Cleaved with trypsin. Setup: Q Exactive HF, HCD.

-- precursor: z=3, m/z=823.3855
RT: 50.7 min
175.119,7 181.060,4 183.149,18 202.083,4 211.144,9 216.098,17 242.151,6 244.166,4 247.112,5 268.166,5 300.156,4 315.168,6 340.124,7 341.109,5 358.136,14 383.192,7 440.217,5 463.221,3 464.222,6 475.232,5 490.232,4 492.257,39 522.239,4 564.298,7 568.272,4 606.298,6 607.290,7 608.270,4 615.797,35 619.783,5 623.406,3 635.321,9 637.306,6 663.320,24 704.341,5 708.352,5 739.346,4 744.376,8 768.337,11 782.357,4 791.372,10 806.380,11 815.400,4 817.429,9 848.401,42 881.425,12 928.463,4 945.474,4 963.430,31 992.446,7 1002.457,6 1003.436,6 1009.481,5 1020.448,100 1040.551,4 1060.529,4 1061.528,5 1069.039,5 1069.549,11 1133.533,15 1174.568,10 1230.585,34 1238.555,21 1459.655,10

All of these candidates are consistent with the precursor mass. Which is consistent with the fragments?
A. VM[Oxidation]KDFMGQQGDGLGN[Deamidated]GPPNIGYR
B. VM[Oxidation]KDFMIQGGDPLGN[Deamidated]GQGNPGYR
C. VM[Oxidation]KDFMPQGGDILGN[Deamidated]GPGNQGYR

B: VM[Oxidation]KDFMIQGGDPLGN[Deamidated]GQGNPGYR.

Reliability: 0.99
Identified fragments: 175.12 y(1), 492.26 y(4), 606.30 y(5), 663.32 y(6), 791.37 y(7), 848.40 y(8), 963.43 y(9), 1020.45 y(10), 1133.53 y(11), 1230.59 y(12), 615.80 y(12)(2+), 1459.66 y(15), 247.11 b(2), 490.23 b(4), 637.31 b(5), 768.34 b(6), 881.43 b(7), 1009.48 b(8), 1238.56 b(11), 619.78 b(11)(2+), 475.23 y(4)-NH3, 704.34 b(6)-CH4SO, 817.43 b(7)-CH4SO, 183.15 int(PL-CO), 211.14 int(PL), 242.15 int(IQ), 268.17 int(PLG), 358.14 int(QGGD), 383.19 int(GDPL), 440.22 int(PLGN[Deamidated]G), 522.24 int(KDFM), 568.27 int(PLGN[Deamidated]GQ)